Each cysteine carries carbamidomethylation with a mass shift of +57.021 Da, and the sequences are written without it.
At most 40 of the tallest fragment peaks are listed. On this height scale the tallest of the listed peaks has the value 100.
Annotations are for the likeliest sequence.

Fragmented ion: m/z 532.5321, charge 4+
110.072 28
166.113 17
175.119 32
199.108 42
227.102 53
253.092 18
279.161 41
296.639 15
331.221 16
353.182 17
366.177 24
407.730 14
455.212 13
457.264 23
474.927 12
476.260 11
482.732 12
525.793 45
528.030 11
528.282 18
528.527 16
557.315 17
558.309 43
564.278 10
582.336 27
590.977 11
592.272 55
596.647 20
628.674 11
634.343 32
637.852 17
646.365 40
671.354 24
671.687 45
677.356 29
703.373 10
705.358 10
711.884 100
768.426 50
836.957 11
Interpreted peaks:
mz,ion
175.119,y1
331.221,y2
166.113,y2²⁺
557.315,y4
279.161,y4²⁺
407.730,y6²⁺
457.264,y7²⁺
525.793,y8²⁺
582.336,y9²⁺
646.365,y10²⁺
711.884,y11²⁺
474.927,y11³⁺
768.426,y12²⁺
836.957,y13²⁺
558.309,y13³⁺
596.647,y14³⁺
634.343,y15³⁺
677.356,y16³⁺
227.102,b2
455.212,b4
592.272,b5
296.639,b5²⁺
705.358,b6
353.182,b6²⁺
482.732,b8²⁺
637.852,y10-NH3²⁺
703.373,y11-NH3²⁺
199.108,a2
564.278,a5
528.030,p-H2O⁴⁺
528.282,p-NH3⁴⁺
253.092,internal-DH
366.177,internal-IDH
110.072,immonium H
Peptide call: PEIDHIMQLHVKEPERR
Match confidence: 99%
Modifications: none | Theoretical neutral mass: 2126.1055 Da | Precursor mass error: -2.9 ppm | Bond coverage: 14 of 16 | Species: Homo sapiens | Neutral mass: 2126.099 Da

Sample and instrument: The sample material stems from Homo sapiens. Fragmented using HCD.